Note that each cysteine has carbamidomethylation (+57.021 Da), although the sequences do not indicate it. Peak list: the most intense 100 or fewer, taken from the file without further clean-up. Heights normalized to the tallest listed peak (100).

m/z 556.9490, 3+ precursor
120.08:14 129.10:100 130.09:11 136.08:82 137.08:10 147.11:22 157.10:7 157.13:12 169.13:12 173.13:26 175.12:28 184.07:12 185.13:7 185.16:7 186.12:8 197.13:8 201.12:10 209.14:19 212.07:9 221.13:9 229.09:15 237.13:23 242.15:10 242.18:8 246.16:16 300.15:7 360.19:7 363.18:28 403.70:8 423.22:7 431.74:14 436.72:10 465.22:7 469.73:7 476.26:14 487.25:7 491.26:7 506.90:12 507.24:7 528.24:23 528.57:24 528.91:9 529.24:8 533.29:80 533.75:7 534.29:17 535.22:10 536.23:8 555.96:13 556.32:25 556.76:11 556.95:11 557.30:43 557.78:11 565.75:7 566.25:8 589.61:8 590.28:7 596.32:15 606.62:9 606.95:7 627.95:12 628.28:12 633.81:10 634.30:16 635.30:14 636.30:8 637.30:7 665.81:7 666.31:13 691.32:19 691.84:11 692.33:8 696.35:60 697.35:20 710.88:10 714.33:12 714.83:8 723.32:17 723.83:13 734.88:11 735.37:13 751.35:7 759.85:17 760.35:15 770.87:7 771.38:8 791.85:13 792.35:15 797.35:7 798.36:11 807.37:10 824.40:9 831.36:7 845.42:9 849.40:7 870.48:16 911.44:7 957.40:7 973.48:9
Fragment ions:
* 175.12 = y1 +R
* 363.18 = y3 +GM
* 476.26 = y4 +L
* 533.29 = y5 +G
* 696.35 = y6 +Y
* 824.40 = y7 +Q
* 911.44 = y8 +S
* 714.33 = y13^2+
* 770.87 = y14^2+ +L
* 242.18 = b2 +KL
* 845.42 = b8
* 423.22 = b8^2+
* 973.48 = b9 +Q
* 487.25 = b9^2+
* 807.37 = y7-17
* 556.95 = prec^3+
* 136.08 = immonium Y
* 137.08 = immonium Y M+1
* 534.29 = y5 M+1
* 697.35 = y6 M+1
* 714.83 = y13^2+ M+1
* 771.38 = y14^2+ M+1
Interpretation: KLTKDDGSQYGLGMR - 99%
Modified residues: none | Elemental formula: C70H117N21O24S | Explained intensity: 31% | Backbone bonds with an ion: 9 of 14 | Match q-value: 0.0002 | Observed mass: 1667.825 Da | Residues whose order the peaks leave open: T3-G7, G13-M14

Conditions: The digest was prepared with trypsin.